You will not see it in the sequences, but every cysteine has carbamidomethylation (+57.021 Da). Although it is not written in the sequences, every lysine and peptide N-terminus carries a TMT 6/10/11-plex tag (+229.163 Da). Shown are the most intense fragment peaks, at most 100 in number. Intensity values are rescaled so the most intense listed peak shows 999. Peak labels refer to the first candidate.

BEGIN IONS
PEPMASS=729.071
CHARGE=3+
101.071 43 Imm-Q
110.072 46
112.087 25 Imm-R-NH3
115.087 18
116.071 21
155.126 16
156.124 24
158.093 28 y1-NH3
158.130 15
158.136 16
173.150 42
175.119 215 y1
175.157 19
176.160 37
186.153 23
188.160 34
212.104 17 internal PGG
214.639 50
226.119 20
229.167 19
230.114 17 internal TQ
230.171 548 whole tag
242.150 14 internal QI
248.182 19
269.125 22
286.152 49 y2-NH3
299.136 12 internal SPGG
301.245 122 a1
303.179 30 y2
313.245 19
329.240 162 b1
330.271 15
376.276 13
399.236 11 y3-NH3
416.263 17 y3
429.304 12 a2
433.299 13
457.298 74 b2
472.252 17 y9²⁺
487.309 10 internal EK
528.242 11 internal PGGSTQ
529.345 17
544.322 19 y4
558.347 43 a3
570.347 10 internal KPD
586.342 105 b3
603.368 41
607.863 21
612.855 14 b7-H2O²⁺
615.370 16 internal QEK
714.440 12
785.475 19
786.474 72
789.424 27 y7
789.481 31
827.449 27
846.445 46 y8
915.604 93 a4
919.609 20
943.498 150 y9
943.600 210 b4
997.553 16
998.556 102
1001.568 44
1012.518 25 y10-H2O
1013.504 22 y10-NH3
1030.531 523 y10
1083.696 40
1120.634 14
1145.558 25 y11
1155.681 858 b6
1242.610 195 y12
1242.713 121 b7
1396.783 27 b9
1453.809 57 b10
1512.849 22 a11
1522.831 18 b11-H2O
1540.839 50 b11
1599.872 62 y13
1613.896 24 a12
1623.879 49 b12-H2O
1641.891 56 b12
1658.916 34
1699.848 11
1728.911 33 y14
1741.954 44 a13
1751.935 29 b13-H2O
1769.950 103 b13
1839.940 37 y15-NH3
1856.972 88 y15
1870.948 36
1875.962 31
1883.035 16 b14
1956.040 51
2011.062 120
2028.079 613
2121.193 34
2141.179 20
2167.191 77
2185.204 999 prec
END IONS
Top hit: VQEKPDSPGGSTQIQR
How sure: confident, 99%
Mods: only the fixed ones
Molecular formula: C87[13C]8H159N25[15N]2O31
Intensity explained: 74%
Backbone bonds with an ion: 15 of 15
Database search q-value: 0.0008
Protein: Unconventional myosin-IXb (MYO9B, Q13459)
Location: 1284-1299
Protein's organism: Homo sapiens
Order not fixed by the main ion series: none

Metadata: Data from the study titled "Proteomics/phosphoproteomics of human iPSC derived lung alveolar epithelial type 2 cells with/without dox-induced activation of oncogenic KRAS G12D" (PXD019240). The sample was sourced from Homo sapiens. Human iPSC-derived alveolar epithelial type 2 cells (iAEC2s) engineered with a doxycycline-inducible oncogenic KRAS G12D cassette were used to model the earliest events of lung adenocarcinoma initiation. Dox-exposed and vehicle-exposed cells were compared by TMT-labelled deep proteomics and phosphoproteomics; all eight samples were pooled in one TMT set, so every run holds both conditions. Recorded for this sample: strain: iPSC line with NKX2-1 GFP and SFTPC tdTomato reporters; material: iPSC-derived alveolar epithelial type 2 cells; genotype: doxycycline-inducible KRAS G12D in AAVS1; extract: whole proteome; tmt mix: doxycycline vs vehicle. Protease: trypsin. Instrument: Q Exactive HF-X. Multiply charged fragments may be listed at their singly charged m/z, since the data were charge-deconvoluted.